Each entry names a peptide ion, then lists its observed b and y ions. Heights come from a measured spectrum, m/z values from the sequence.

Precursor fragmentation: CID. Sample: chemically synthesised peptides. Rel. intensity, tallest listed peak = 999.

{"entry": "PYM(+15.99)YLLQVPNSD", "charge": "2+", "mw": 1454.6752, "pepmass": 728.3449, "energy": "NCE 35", "mzs": [221.077, 261.123, 335.120, 408.159, 432.173, 531.241, 571.222, 659.299, 684.306, 772.384, 797.390, 885.468, 925.449, 1024.517, 1048.531, 1121.570, 1195.566, 1235.613, 1322.645], "intensities": [5, 3, 12, 14, 653, 478, 29, 237, 298, 218, 285, 20, 535, 999, 17, 10, 4, 8, 1], "label": ["y2", "b2", "y3", "b3", "y4", "y5", "b4", "y6", "b5", "y7", "b6", "y8", "b7", "b8", "y9", "b9", "y10", "b10", "b11"]}

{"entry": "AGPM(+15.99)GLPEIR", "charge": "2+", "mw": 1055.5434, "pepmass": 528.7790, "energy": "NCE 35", "mzs": [175.119, 226.119, 288.203, 314.195, 373.154, 416.223, 417.246, 430.175, 464.750, 493.260, 514.298, 543.260, 627.382, 640.312, 684.404, 769.355, 831.439, 882.439, 928.492, 985.514], "intensities": [15, 9, 91, 2, 60, 8, 9, 24, 999, 109, 417, 185, 45, 5, 167, 48, 27, 22, 7, 1], "label": ["y1", "b3", "y2", "y5^2", "b4", "y7^2", "y3", "b5", "y8^2", "y9^2", "y4", "b6", "y5", "b7", "y6", "b8", "y7", "b9", "y8", "y9"]}

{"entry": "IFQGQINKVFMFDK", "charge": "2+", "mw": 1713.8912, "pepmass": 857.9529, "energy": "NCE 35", "mzs": [261.160, 262.140, 389.218, 409.208, 446.240, 465.264, 540.249, 571.307, 574.298, 588.332, 635.337, 653.852, 663.847, 687.317, 687.382, 727.877, 786.385, 801.411, 801.425, 914.480, 929.520, 1028.523, 1028.589, 1141.607, 1175.657, 1269.666, 1306.698, 1326.688, 1453.766, 1454.746, 1568.793, 1601.814], "intensities": [127, 61, 78, 258, 81, 9, 379, 32, 129, 51, 30, 110, 212, 701, 701, 454, 250, 828, 828, 186, 75, 999, 999, 455, 314, 87, 318, 590, 211, 216, 288, 2], "label": ["b2", "y2", "b3", "y3", "b4", "b8^2", "y4", "y9^2", "b5", "b10^2", "y10^2", "b11^2", "y11^2", "y5", "b6", "y12^2", "y6", "y13^2", "b7", "y7", "b8", "y8", "b9", "y9", "b10", "y10", "b11", "y11", "b12", "y12", "b13", "y13"]}

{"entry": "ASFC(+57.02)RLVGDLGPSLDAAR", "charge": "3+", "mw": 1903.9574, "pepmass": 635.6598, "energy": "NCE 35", "mzs": [246.156, 273.156, 306.145, 311.642, 316.672, 317.193, 365.198, 368.184, 393.709, 417.718, 432.220, 446.229, 450.251, 466.175, 503.742, 507.764, 536.275, 545.304, 560.284, 585.809, 588.795, 622.277, 632.336, 642.351, 680.838, 720.402, 729.389, 735.361, 737.380, 786.410, 794.893, 800.417, 830.412, 834.429, 865.930, 873.951, 891.451, 899.495, 917.467, 1006.477, 1014.521, 1071.543, 1119.562, 1170.611, 1176.583], "intensities": [17, 4, 4, 7, 12, 66, 663, 15, 230, 71, 249, 24, 106, 12, 209, 70, 131, 157, 615, 40, 547, 66, 4, 22, 52, 33, 999, 63, 106, 782, 43, 56, 39, 161, 32, 88, 47, 59, 13, 94, 19, 92, 174, 4, 245], "label": ["y2", "y5^2", "b3", "b5^2", "y6^2", "y3", "y7^2", "b6^2", "y8^2", "b7^2", "y4", "b8^2", "y9^2", "b4", "b9^2", "y10^2", "y11^2", "y5", "b10^2", "y12^2", "b11^2", "b5", "y6", "y13^2", "b13^2", "y14^2", "y7", "b6", "b14^2", "y8", "b15^2", "y15^2", "b16^2", "b7", "b17^2", "y16^2", "b8", "y9", "y17^2", "b9", "y10", "y11", "b10", "y12", "b11"]}

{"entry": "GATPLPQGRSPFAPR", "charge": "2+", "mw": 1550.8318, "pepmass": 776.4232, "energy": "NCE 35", "mzs": [230.114, 272.172, 327.166, 343.209, 415.735, 440.250, 444.246, 483.262, 490.277, 508.275, 537.303, 556.802, 587.330, 605.322, 613.344, 640.841, 661.870, 665.362, 674.362, 712.394, 722.383, 830.463, 878.484, 887.485, 965.516, 1015.543, 1062.569, 1112.596, 1209.637, 1225.680, 1280.675, 1322.733, 1377.727, 1423.781], "intensities": [33, 186, 33, 115, 45, 95, 39, 54, 49, 33, 22, 501, 680, 29, 61, 120, 844, 66, 667, 443, 81, 48, 378, 142, 328, 30, 46, 265, 334, 28, 999, 74, 255, 27], "label": ["b3", "y2", "b4", "y3", "y7^2", "b5", "y8^2", "b10^2", "y4", "y9^2", "b6", "y10^2", "y5", "b12^2", "y11^2", "b13^2", "y12^2", "b7", "y6", "y13^2", "b8", "y7", "b9", "y8", "b10", "y9", "b11", "y10", "b12", "y11", "b13", "y12", "b14", "y13"]}

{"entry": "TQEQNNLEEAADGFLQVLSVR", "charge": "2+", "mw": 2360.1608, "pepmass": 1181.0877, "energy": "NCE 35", "mzs": [359.156, 361.219, 474.303, 487.215, 567.319, 573.372, 601.258, 638.356, 701.430, 715.301, 767.399, 814.515, 828.385, 957.427, 961.583, 1002.013, 1018.604, 1066.535, 1086.470, 1130.564, 1133.631, 1157.507, 1204.668, 1228.544, 1275.706, 1343.571, 1400.592, 1404.748, 1533.791, 1547.661, 1646.875, 1660.745, 1760.918, 1788.803, 1874.961, 1887.872], "intensities": [11, 210, 339, 32, 8, 363, 42, 3, 539, 40, 14, 767, 96, 99, 166, 69, 999, 142, 158, 9, 943, 189, 848, 145, 759, 350, 40, 612, 565, 205, 176, 159, 112, 111, 101, 145], "label": ["b3", "y3", "y4", "b4", "y10^2", "y5", "b5", "y12^2", "y6", "b6", "y14^2", "y7", "b7", "b8", "y8", "y18^2", "y9", "y19^2", "b9", "y20^2", "y10", "b10", "y11", "b11", "y12", "b12", "b13", "y13", "y14", "b14", "y15", "b15", "y16", "b16", "y17", "b17"]}

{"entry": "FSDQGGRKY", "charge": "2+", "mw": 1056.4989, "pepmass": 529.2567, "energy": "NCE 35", "mzs": [182.081, 235.108, 310.176, 350.135, 354.693, 412.206, 438.720, 455.723, 523.299, 580.320, 708.379, 748.337, 823.406, 876.432, 910.438], "intensities": [134, 326, 61, 136, 999, 879, 380, 561, 454, 640, 632, 39, 296, 159, 68], "label": ["y1", "b2", "y2", "b3", "y6^2", "y7^2", "b8^2", "y8^2", "y4", "y5", "y6", "b7", "y7", "b8", "y8"]}

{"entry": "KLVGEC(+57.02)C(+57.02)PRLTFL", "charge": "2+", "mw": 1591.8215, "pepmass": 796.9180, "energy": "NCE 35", "mzs": [242.186, 279.170, 341.255, 344.178, 380.218, 398.276, 424.194, 493.302, 527.319, 533.762, 550.771, 598.284, 607.313, 626.794, 649.403, 657.836, 676.328, 687.349, 731.371, 732.871, 746.456, 847.380, 906.487, 944.433, 1066.517, 1100.534, 1195.560, 1213.618, 1252.581, 1314.666, 1351.650, 1461.734, 1464.734], "intensities": [21, 36, 91, 6, 17, 33, 6, 5, 126, 14, 59, 16, 59, 29, 109, 169, 150, 75, 432, 186, 489, 141, 283, 19, 611, 34, 155, 24, 999, 22, 695, 2, 256], "label": ["b2", "y2", "b3", "b6^2", "y3", "b4", "b7^2", "y4", "b5", "y8^2", "b9^2", "y9^2", "b10^2", "y10^2", "y5", "b11^2", "y11^2", "b6", "b12^2", "y12^2", "y6", "b7", "y7", "b8", "y8", "b9", "y9", "b10", "y10", "b11", "y11", "b12", "y12"]}

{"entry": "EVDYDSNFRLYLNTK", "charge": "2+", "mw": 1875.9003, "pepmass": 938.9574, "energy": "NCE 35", "mzs": [344.145, 362.203, 475.287, 507.209, 563.744, 620.286, 622.235, 628.343, 638.351, 685.857, 701.817, 709.268, 751.435, 758.359, 767.388, 823.310, 824.902, 865.905, 874.436, 907.536, 970.379, 1054.604, 1126.480, 1168.647, 1239.564, 1255.679, 1370.706, 1402.627, 1515.711, 1533.770, 1629.754, 1648.797, 1730.802], "intensities": [50, 149, 224, 13, 12, 61, 65, 955, 161, 62, 25, 24, 148, 192, 999, 21, 614, 79, 403, 319, 19, 111, 170, 90, 227, 508, 159, 356, 343, 61, 212, 62, 94], "label": ["b3", "y3", "y4", "b4", "b9^2", "b10^2", "b5", "y10^2", "y5", "y11^2", "b11^2", "b6", "y6", "b12^2", "y12^2", "b7", "y13^2", "b14^2", "y14^2", "y7", "b8", "y8", "b9", "y9", "b10", "y10", "y11", "b11", "b12", "y12", "b13", "y13", "b14"]}

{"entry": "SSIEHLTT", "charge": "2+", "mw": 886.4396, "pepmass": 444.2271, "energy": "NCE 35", "mzs": [175.071, 221.113, 288.155, 334.174, 334.197, 357.195, 384.698, 400.711, 417.198, 471.256, 554.257, 600.299, 667.341, 713.383, 768.389, 800.415], "intensities": [130, 76, 23, 19, 19, 166, 334, 33, 150, 67, 48, 223, 195, 389, 999, 14], "label": ["b2", "y2", "b3", "b6^2", "y3", "y6^2", "b7^2", "y7^2", "b4", "y4", "b5", "y5", "b6", "y6", "b7", "y7"]}